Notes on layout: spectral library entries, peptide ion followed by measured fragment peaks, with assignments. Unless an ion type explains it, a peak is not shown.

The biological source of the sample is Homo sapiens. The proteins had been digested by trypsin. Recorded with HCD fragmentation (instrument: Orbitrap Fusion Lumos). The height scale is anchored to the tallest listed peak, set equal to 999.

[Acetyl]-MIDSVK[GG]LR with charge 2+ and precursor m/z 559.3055
BEGIN PEAKS
944.56 (rel. 240) <y7>
831.47 (rel. 999) <y6>
813.45 (rel. 107) <y6-18>
716.44 (rel. 561) <y5>
629.41 (rel. 209) <y4>
530.34 (rel. 331) <y3>
288.20 (rel. 72) <y2>
287.14 (rel. 87) <b2>
229.12 (rel. 141) <int ID>
201.12 (rel. 79) <int ID-28>
175.12 (rel. 128) <y1>
146.06 (rel. 103) <a1>
END PEAKS
Probability correct: 99%